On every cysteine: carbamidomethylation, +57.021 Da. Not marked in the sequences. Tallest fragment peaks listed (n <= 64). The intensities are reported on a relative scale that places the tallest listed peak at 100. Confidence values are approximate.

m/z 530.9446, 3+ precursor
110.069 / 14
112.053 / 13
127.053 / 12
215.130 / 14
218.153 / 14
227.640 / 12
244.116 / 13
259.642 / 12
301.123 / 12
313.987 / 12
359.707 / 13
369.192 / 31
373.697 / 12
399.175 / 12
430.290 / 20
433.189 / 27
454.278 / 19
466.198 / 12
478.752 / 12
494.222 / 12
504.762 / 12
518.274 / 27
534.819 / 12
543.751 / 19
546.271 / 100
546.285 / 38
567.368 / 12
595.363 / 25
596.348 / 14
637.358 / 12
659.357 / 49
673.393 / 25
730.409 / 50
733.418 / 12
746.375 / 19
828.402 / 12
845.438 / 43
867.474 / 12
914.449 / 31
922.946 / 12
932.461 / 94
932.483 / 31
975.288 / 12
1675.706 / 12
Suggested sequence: M[+15.9949]REIISDGNELVAK
Match probability: 99%
Modifications: oxidation on M1
Chemical formula: C66H115N19O24S
Theoretical neutral mass: 1589.8083 Da
Precursor mass error: +2.3 ppm
Backbone bonds with an ion: 7 of 13
Precursor neutral mass: 1589.812 Da
Order not shown by the fragments: M1-E3, N9-V12, A13-K14
Explained peaks: y2 at 218.153 | b3-CH4SO at 369.192 | b6^2+ at 373.697 | b3 at 433.189 | a4 at 518.274 | b4 at 546.271 | b5 at 659.357 | y6 at 673.393 | y7 at 730.409 | b6 at 746.375 | y8-NH3 at 828.402 | y8 at 845.438 | y9-H2O at 914.449 | y9 at 932.461

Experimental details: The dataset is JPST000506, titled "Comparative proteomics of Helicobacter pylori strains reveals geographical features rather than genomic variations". Recorded for this sample: organism: Helicobacter pylori. The protease here was trypsin.